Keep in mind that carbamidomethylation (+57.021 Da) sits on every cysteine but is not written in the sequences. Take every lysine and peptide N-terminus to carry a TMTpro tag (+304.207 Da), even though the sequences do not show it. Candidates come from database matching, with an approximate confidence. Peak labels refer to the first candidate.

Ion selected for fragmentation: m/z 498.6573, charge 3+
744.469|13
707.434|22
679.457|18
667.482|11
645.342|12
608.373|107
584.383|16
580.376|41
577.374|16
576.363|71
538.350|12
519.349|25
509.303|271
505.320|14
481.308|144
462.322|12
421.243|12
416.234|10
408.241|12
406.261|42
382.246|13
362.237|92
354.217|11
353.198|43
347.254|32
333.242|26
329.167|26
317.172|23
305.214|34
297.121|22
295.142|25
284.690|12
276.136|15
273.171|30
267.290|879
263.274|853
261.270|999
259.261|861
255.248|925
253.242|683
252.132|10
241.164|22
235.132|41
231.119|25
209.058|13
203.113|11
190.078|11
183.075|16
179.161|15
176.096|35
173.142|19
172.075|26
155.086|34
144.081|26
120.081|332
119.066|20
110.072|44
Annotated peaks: 538.350: y2+ +SK | 406.261: b1+ +T | 519.349: b2+ +I | 576.363: b3+ +G | 744.469: b5+ +PA | 305.214: whole tag
Putative peptide: TIGPALVSK, 90%
Molecular formula: C56[13C]14H122N12[15N]4O18; Precursor error: +1.8 ppm; Matched intensity: 3%; Bond coverage: 5 of 8; Neutral mass: 1492.950 Da; Residues the ladder does not order: P4-A5, L6-V7, S8-K9

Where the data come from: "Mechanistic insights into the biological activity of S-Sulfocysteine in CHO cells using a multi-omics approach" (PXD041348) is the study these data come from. The analysed material came from Cricetulus griseus. The sample: run type: fraction series; strain: CHO-K1 GS; material: cells; extract: tryptic peptides, high pH reversed-phase fraction; fraction: fraction 4. The digestion used trypsin. Acquired on timsTOF Pro.